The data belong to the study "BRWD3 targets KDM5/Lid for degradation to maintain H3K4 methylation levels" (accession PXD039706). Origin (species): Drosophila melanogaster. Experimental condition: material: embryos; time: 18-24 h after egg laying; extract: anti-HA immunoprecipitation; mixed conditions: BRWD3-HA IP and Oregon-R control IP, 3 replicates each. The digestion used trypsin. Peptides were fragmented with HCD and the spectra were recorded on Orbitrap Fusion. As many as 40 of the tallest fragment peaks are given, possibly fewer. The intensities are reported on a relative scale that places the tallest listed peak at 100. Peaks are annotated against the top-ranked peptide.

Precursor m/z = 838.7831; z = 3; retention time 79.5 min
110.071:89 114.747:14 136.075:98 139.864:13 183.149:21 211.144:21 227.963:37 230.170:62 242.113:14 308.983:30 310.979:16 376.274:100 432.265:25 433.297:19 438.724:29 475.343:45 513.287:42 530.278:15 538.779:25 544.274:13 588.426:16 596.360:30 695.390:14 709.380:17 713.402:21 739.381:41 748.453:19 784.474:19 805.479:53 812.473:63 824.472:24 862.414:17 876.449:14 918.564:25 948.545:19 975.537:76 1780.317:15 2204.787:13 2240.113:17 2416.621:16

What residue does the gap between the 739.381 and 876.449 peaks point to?
Observed 137.068, residue mass 137.059, matched to histidine (H).

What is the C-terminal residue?
Lysine (K).

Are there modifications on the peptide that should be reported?
Yes, report a TMT 6/10/11-plex tag on the N-terminus, carbamidomethylation on C12 and a TMT 6/10/11-plex tag on K18.

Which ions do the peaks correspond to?
- y1, 376.274
- y2, 433.297
- y3, 596.360
- y5, 824.472
- b3, 513.287
- b5, 739.381
- b6, 876.449
- b6²⁺, 438.724
- b8²⁺, 538.779
- b11²⁺, 709.380
- imm(H), 110.071
- imm(Y), 136.075
- whole tag, 230.170

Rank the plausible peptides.
1) (tmt)-APDPEHVTLLDC(cam)IEVYGK(tmt), 99%

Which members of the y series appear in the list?
y1, y2, y3 and y5.

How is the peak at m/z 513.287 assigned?
Identity of m/z 513.287: b3 - the first 3 residues (APD), charge 1+.

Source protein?
Protein purity of essence (poe, Q9VLT5), residues 2561 to 2578.